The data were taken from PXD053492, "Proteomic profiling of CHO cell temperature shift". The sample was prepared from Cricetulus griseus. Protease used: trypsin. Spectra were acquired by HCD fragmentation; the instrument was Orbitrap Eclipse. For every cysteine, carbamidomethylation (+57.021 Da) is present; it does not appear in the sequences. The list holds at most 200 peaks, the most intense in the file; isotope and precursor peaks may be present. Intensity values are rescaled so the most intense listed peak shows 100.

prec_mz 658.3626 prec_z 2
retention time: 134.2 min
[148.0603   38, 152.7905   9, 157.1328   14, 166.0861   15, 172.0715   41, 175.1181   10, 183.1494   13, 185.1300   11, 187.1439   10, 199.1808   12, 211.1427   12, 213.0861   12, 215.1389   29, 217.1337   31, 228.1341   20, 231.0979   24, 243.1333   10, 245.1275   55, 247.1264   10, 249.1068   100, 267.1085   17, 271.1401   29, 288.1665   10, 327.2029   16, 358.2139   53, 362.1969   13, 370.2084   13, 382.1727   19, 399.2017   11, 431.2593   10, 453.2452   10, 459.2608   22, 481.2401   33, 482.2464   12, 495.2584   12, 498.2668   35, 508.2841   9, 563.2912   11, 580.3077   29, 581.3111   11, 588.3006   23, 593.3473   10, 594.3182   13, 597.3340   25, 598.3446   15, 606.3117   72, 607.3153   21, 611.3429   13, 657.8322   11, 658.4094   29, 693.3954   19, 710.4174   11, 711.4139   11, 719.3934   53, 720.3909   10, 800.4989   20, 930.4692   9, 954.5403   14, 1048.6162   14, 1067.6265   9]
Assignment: GNVQVVIPFLTE, 0.99
Modified residues: none
Elemental formula: C61H98N14O18
Theoretical neutral mass: 1314.7184 Da
Cleavages seen: 9 of 11
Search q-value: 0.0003
Protein match: Ubiquitin-like modifier-activating enzyme 1 (Uba1, G3IBG3)
Position in protein: 605-616
Taxon: Cricetulus griseus
Peptide ends: one end was not made by the enzyme
Order not shown by the fragments: G1-N2, P8-F9
Peak assignments:
* 148.0603 = y1
* 172.0715 = b2
* 183.1494 = int IP-CO
* 187.1439 = int LT-CO
* 211.1427 = int IP
* 215.1389 = int LT
* 217.1337 = int PF-CO
* 228.1341 = int VQ
* 231.0979 = y2-H2O
* 245.1275 = int PF
* 249.1068 = y2
* 271.1401 = b3
* 327.2029 = int VQV
* 358.2139 = int IPF
* 362.1969 = y3
* 382.1727 = b4-NH3
* 399.2017 = b4
* 459.2608 = int PFLT
* 481.2401 = b5-NH3
* 482.2464 = b5-NH3 isotope
* 498.2668 = b5
* 580.3077 = b6-NH3
* 581.3111 = b6-NH3 isotope
* 588.3006 = y5-H2O
* 597.3340 = b6
* 606.3117 = y5
* 607.3153 = y5 isotope
* 693.3954 = b7-NH3
* 710.4174 = b7
* 719.3934 = y6
* 720.3909 = y6 isotope
* 954.5403 = b9
* 1067.6265 = b10